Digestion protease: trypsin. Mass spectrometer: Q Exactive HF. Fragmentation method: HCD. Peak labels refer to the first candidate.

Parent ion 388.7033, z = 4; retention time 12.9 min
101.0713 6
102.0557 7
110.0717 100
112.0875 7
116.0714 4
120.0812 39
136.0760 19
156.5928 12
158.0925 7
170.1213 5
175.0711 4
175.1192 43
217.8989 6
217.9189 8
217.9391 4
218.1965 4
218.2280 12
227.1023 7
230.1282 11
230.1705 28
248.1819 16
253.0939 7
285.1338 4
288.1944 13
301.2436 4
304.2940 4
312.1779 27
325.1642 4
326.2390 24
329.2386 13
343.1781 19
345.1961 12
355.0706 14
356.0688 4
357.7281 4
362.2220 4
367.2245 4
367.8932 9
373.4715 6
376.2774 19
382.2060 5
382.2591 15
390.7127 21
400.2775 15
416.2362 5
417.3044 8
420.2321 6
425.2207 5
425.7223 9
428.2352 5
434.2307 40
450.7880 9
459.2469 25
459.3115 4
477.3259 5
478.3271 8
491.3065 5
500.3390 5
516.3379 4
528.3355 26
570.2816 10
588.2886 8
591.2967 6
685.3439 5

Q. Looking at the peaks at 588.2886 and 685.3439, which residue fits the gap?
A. Gap of 97.0553 observed, consistent with residue mass 97.0528 for proline (P).

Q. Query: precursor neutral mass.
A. Mass (neutral) 1550.784 Da, computed as (m/z − 1.00728) × 4.

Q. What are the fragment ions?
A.
  175.1192 y1 +R
  312.1779 y2 +H
  156.5928 y2^2
  459.2469 y3 +F
  230.1282 y3^2
  588.2886 y4 +E
  685.3439 y5 +P
  343.1781 y5^2
  329.2386 b1 +(+229.16)-V
  400.2775 b2 +A
  528.3355 b3 +Q
  390.7127 b5^2 +HD
  434.2307 b6^2 +S
  158.0925 y1-NH3
  570.2816 y4-H2O
  382.2060 b5-NH3^2
  425.2207 b6-H2O^2
  425.7223 b6-NH3^2
  301.2436 a1
  500.3390 a3
  227.1023 PE internal
  253.0939 HD internal
  285.1338 FH internal
  101.0713 Q immonium
  102.0557 E immonium
  110.0717 H immonium
  112.0875 R-NH3 immonium
  120.0812 F immonium
  230.1705 tag ion

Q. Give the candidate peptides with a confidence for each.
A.
#1 (+229.16)-VAQHDSPEFHR, high, 99%

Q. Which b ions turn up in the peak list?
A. b1, b2, b3, b5 and b6.

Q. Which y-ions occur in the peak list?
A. y1, y2, y3, y4 and y5.

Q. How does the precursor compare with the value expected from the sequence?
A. m/z (calc) = 388.7021; error = +3.1 ppm.

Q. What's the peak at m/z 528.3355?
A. m/z 528.3355 corresponds to b3, i.e. the first 3 residues (VAQ), charge 1+.